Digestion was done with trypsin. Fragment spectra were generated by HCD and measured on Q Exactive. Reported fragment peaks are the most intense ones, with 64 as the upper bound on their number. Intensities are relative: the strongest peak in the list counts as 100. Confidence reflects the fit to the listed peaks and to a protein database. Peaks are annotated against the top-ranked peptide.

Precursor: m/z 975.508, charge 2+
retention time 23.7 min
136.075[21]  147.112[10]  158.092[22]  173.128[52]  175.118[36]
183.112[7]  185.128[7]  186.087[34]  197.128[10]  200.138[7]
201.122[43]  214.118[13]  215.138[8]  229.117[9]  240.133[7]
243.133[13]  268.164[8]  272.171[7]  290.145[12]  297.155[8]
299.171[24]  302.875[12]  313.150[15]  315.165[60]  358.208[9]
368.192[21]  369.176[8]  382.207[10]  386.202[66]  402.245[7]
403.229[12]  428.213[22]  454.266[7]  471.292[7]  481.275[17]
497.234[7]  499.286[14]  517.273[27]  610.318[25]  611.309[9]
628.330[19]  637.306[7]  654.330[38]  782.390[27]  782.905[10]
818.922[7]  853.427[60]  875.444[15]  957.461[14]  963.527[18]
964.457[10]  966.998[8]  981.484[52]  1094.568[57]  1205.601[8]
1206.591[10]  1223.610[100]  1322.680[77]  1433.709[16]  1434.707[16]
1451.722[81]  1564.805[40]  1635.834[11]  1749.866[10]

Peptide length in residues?
Number of residues: 17.

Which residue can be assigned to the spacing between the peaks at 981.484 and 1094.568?
The distance between the peaks is 113.084, which fits the residue mass of leucine or isoleucine (L/I), 113.084.

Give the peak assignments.
y2 at 290.15, y3 at 403.23, y4 at 517.27, y5 at 654.33, y6 at 782.39, y7 at 853.43, y8 at 981.48, y9 at 1094.57, y10 at 1223.61, y11 at 1322.68, y12 at 1451.72, y13 at 1564.81, y13++ at 782.91, y14 at 1635.83, y15++ at 875.44, b2 at 201.12, b3 at 315.17, b4 at 386.20, b5 at 499.29, b6 at 628.33, y5-NH3 at 637.31, y8-NH3 at 964.46, y10-H2O at 1205.60, y10-NH3 at 1206.59, y12-H2O at 1433.71, b2-H2O at 183.11, b3-H2O at 297.16, b4-H2O at 368.19, b4-NH3 at 369.18, b5-H2O at 481.28, b6-H2O at 610.32, a2 at 173.13, a4 at 358.21, a5 at 471.29, p-NH3++ at 967.00, internal-NA-CO at 158.09, internal-AL at 185.13, internal-NA at 186.09, internal-VN at 214.12, internal-LE-CO at 215.14, internal-EV at 229.12, internal-LE at 243.13, internal-NAL at 299.17, internal-NALE at 428.21, y12-H2O isotope at 1434.71

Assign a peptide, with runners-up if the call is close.
TVNALEVELQAQHNLRD (prob. 0.99)

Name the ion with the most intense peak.
The ion y10 gives the peak at m/z 1223.610; it corresponds to the last 10 residues (ELQAQHNLRD), charge 1+.

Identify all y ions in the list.
y2, y3, y4, y5, y6, y7, y8, y9, y10, y11, y12, y13, y14 and y15.